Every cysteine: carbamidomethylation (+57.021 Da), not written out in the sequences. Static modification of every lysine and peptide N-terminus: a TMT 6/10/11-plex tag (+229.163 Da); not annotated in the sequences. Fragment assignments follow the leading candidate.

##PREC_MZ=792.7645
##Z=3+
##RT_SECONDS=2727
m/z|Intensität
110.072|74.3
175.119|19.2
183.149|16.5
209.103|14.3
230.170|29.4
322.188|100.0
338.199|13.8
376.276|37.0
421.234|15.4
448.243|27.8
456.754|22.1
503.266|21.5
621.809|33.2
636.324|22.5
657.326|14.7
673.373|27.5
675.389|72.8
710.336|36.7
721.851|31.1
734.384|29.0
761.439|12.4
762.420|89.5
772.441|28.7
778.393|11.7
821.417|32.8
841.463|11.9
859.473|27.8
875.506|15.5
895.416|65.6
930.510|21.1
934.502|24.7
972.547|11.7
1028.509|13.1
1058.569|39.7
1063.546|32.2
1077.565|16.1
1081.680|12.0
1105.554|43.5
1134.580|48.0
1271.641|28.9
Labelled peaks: 376.276 is y1 +K; 675.389 is y4 +PSD; 338.199 is y4(2+); 762.420 is y5 +S; 875.506 is y6 +I; 673.373 is b4; 772.441 is b5 +V; 859.473 is b6 +S; 930.510 is b7 +A; 1058.569 is b8 +Q; 841.463 is b6-H2O; 230.170 is cleaved tag
Top candidate: QLSDVSAQLENSISPSDK, 99%
PTMs: only the fixed ones | Precursor mass error: +5.5 ppm | Matched intensity: 33% | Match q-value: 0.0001 | Protein match: Golgin subfamily A member 4 (Golga4, Q5U4E6) | Species: Rattus norvegicus | Order taken from the database: Q1-D4, L9-S12, P15-D17

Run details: Origin (species): Rattus norvegicus. Recorded for this sample: material: adenohypophysis; multiplexed conditions: negative control and GnRH (gonadorelin) treated. The proteins had been digested by trypsin. Note that the data were acquired on Q Exactive HF with HCD fragmentation.